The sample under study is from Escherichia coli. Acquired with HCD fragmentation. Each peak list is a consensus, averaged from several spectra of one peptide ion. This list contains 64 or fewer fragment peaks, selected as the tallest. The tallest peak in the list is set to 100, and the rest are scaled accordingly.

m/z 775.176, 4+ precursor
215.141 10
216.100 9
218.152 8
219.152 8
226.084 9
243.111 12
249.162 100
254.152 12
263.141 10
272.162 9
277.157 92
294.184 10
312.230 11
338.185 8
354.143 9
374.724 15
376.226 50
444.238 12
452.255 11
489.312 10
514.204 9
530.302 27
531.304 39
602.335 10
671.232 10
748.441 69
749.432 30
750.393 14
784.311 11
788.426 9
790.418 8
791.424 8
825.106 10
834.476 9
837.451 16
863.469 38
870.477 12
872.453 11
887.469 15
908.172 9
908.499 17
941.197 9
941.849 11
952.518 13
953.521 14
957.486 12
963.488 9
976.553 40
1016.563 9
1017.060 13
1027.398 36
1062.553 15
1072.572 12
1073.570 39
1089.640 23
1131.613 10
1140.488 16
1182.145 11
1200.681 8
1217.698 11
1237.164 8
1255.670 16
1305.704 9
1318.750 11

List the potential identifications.
LYVLVFTTEKDLQQTTQLLDPAKAYAK [99%]

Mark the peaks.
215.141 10 unknown
216.100 9 unknown
218.152 8 y2
219.152 8 unknown
226.084 9 unknown
243.111 12 unknown
249.162 100 a2
254.152 12 unknown
263.141 10 internal-YV
272.162 9 unknown
277.157 92 b2
294.184 10 unknown
312.230 11 internal-VLV
338.185 8 unknown
354.143 9 unknown
374.724 15 y7++
376.226 50 b3
444.238 12 unknown
452.255 11 y4
489.312 10 b4
514.204 9 unknown
530.302 27 unknown
531.304 39 internal-PAKAY
602.335 10 internal-PAKAYA
671.232 10 unknown
748.441 69 y7
749.432 30 y7 isotope
750.393 14 unknown
784.311 11 unknown
788.426 9 y21+++
790.418 8 unknown
791.424 8 unknown
825.106 10 unknown
834.476 9 unknown
837.451 16 y22+++
863.469 38 y8
870.477 12 y23+++
872.453 11 unknown
887.469 15 unknown
908.172 9 y24+++
908.499 17 y24+++ isotope
941.197 9 y25+++
941.849 11 unknown
952.518 13 y17++
953.521 14 unknown
957.486 12 unknown
963.488 9 unknown
976.553 40 y9
1016.563 9 y18++
1017.060 13 y18++ isotope
1027.398 36 unknown
1062.553 15 unknown
1072.572 12 unknown
1073.570 39 unknown
1089.640 23 y10
1131.613 10 y20++
1140.488 16 unknown
1182.145 11 y21++
1200.681 8 y11-NH3
1217.698 11 y11
1237.164 8 unknown
1255.670 16 y22++
1305.704 9 unknown
1318.750 11 y12

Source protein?
Maltose operon periplasmic protein (malM, P03841), residues 157 to 183.

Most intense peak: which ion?
The signal at m/z 249.162 corresponds to a2, namely the first 2 residues (LY), charge 1+, minus CO.